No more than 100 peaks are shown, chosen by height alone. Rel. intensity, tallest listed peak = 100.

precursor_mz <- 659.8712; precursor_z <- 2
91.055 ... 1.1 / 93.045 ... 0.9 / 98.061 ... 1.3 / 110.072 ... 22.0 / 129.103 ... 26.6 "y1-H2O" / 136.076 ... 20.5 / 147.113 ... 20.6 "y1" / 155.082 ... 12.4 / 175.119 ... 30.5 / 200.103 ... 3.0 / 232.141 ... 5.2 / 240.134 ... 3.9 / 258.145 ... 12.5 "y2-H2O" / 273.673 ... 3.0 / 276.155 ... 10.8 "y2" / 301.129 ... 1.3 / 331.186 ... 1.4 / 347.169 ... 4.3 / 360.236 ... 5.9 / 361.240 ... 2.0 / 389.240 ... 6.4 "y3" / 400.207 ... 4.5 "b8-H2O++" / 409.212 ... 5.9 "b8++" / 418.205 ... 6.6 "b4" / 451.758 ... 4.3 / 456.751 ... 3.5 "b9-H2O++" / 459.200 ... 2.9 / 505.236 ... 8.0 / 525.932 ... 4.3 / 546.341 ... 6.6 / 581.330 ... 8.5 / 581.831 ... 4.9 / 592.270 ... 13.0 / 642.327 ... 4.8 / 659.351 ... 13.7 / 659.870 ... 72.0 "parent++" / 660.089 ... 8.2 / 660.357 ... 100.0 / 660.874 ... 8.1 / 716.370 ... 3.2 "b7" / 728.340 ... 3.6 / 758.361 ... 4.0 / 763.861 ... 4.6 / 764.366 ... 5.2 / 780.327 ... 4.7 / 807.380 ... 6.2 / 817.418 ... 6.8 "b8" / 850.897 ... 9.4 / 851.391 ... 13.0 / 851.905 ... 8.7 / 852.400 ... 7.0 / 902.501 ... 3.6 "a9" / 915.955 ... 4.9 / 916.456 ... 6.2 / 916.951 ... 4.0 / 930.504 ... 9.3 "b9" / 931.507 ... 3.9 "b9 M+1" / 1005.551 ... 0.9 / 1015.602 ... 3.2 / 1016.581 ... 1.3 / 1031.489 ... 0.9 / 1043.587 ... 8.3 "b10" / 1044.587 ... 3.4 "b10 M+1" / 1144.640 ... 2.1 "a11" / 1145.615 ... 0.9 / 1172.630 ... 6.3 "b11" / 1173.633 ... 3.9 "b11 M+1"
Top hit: SSSRGIQTLLEK
Probability correct: 99%
Next best: nothing close
Chemical formula: C55H99N17O20; Mass error: +2.0 ppm; Intensity explained: 36%; Bond coverage: 6 of 11; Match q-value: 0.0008; Protein match: Pumilio homolog 3 (Pum3, Q8BKS9); Position in protein: 633-644; Order not shown by the fragments: S1-R4, G5-Q7

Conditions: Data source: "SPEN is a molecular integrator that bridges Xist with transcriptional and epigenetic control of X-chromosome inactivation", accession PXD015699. Origin (species): Mus musculus. Nuclear extracts from 50 million cells, sonication and Benzonase digestion, overnight GFP-trap magnetic agarose immunoprecipitation, five washes. Experimental condition: material: nuclear extract; extract: GFP-trap immunoprecipitate. Enzyme: trypsin. These are HCD spectra acquired on Q Exactive HF-X.